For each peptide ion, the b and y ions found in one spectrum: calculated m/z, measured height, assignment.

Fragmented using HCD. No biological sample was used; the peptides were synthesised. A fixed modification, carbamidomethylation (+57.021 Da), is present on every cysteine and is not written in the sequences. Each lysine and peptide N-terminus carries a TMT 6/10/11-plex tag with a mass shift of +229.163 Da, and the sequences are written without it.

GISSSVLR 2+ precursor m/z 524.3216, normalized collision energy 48
175.119 (100) "y1"
287.192 (27) "b1"
288.203 (9) "y2"
387.271 (3) "y3"
400.276 (18) "b2"
474.303 (2) "y4"
487.308 (13) "b3"
561.336 (3) "y5"
574.340 (21) "b4"
648.367 (4) "y6"
661.372 (31) "b5"
760.440 (4) "b6"
761.452 (3) "y7"

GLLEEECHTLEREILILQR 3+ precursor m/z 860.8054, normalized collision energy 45
175.119 (100) "y1"
287.192 (52) "b1"
303.178 (14) "y2"
400.276 (54) "b2"
416.262 (19) "y3"
513.360 (39) "b3"
520.832 (6) "y8^2"
529.346 (10) "y4"
599.292 (6) "b8^2"
642.402 (64) "b4"
649.816 (12) "b9^2"
692.420 (2) "y11^2"
706.358 (4) "b10^2"
755.514 (18) "y6"
760.949 (2) "y12^2"
770.879 (7) "b11^2"
771.445 (47) "b5"
840.964 (6) "y13^2"
848.930 (7) "b12^2"
884.556 (18) "y7"
900.488 (45) "b6"
913.451 (12) "b13^2"
969.993 (10) "b14^2"
1026.535 (4) "b15^2"
1034.528 (2) "y16^2"
1060.518 (28) "b7"
1197.577 (3) "b8"
1203.649 (2) "b18^2"

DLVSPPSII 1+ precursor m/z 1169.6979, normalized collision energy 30
345.197 (10) "b1"
429.271 (5) "y4"
458.281 (23) "b2"
526.324 (100) "y5"
557.350 (67) "b3"
613.356 (10) "y6"
644.382 (97) "b4"
741.434 (6) "b5"
825.508 (1) "y8"
925.519 (10) "b7"
1038.603 (18) "b8"

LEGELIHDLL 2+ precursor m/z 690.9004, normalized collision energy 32
343.254 (2) "b1"
472.297 (2) "b2"
497.272 (13) "y4"
511.298 (19) "b7^2"
568.811 (100) "b8^2"
610.356 (1) "y5"
625.353 (18) "b9^2"
658.361 (8) "b4"
771.445 (17) "b5"
884.529 (22) "b6"

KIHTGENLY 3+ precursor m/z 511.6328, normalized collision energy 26
182.081 (10) "y1"
295.165 (4) "y2"
419.289 (4) "b3^2"
469.813 (2) "b4^2"
498.324 (2) "b5^2"
562.845 (11) "b6^2"
619.867 (100) "b7^2"
676.409 (33) "b8^2"

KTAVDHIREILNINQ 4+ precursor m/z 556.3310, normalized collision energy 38
147.076 (17) "y1"
261.119 (7) "y2"
294.218 (2) "b1^2"
344.742 (2) "b2^2"
370.894 (2) "b6^3"
380.260 (6) "b3^2"
429.794 (4) "b4^2"
460.622 (4) "b8^3"
487.308 (30) "b5^2"
503.637 (16) "b9^3"
541.331 (28) "b10^3"
555.837 (15) "b6^2"
579.026 (30) "b11^3"
587.428 (1) "b1"
612.379 (2) "b7^2"
617.040 (100) "b12^3"
654.735 (4) "b13^3"
692.749 (4) "b14^3"
754.951 (4) "b9^2"
811.493 (5) "b10^2"
868.035 (4) "b11^2"
925.057 (19) "b12^2"
973.608 (3) "b5"

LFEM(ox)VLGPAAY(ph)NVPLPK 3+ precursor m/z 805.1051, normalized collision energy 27
237.168 (2) "y2^2"
342.236 (11) "y4^2"
343.254 (1) "b1"
376.276 (3) "y1"
473.328 (42) "y2"
586.413 (2) "y3"
619.365 (1) "b3"
683.465 (100) "y4"
689.870 (4) "y10^2"
718.381 (3) "y11^2"
766.401 (3) "b4"
782.534 (3) "y5"
865.469 (10) "b5"
896.577 (2) "y6"
978.553 (26) "b6"
1035.575 (15) "b7"
1139.606 (1) "y7"
1203.665 (9) "b9"
1274.702 (3) "b10"
1730.843 (4) "b13"

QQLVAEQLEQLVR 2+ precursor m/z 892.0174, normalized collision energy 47
175.119 (91) "y1"
274.187 (11) "y2"
358.229 (100) "b1"
387.271 (7) "y3"
486.287 (82) "b2"
515.330 (17) "y4"
599.371 (47) "b3"
644.373 (3) "y5"
698.440 (30) "b4"
757.457 (4) "y6"
769.477 (17) "b5"
885.515 (5) "y7"
898.520 (11) "b6"
1014.558 (1) "y8"
1026.578 (7) "b7"
1085.595 (3) "y9"
1139.662 (1) "b8"
1184.663 (2) "y10"
1297.747 (1) "y11"

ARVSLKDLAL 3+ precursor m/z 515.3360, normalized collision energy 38
132.102 (62) "y1"
203.139 (50) "y2"
229.158 (37) "b2^2"
557.379 (12) "b6^2"
614.893 (100) "b7^2"
671.435 (37) "b8^2"
706.953 (25) "b9^2"
788.508 (12) "y5"